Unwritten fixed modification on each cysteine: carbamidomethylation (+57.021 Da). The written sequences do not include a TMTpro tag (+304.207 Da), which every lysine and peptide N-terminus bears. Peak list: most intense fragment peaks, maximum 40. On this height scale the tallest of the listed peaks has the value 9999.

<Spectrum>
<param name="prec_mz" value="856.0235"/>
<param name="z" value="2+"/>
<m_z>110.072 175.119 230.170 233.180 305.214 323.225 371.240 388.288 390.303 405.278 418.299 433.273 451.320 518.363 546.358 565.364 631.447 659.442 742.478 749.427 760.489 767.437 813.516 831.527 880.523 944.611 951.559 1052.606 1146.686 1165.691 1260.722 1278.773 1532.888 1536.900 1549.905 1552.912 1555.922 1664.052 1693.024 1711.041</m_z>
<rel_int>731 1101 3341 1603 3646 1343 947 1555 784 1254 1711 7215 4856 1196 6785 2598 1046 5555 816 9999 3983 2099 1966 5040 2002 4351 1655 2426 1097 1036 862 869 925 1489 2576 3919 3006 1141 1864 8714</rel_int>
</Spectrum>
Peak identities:
451.320 y1
565.364 y2
767.437 y3
880.523 y4
951.559 y5
1052.606 y6
1165.691 y7
1278.773 y8
433.273 b1
546.358 b2
659.442 b3
760.489 b4
831.527 b5
944.611 b6
1146.686 b7
1260.722 b8
749.427 y3-H2O
742.478 b4-H2O
813.516 b5-H2O
405.278 a1
518.363 a2
631.447 a3
1711.041 p
305.214 cleaved tag
Call: QLITALW[Oxidation]NK
Confidence: 0.90
Not ruled out: none found
Chemical formula: C67[13C]14H133N15[15N]4O20 | Mass error: -0.1 ppm | Intensity explained: 74% | Bond coverage: 8 of 8 | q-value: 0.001 | From protein: Hemoglobin subunit beta-2-like (LOC103064415, A0A9F2WLS5) | Location: 10-18 | Residues whose order the peaks leave open: none

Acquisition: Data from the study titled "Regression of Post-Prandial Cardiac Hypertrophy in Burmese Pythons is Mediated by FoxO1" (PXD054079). Sample source (organism): Python bivittatus. Experimental condition: material: heart ventricle tissue; mixed: pooled feeding timepoints (TMT multiplex). Peptides were produced with trypsin as the protease. Instrument for these spectra: Q Exactive HF-X. The peak lists were processed by MaxQuant, which moves fragments of known charge to their 1+ m/z.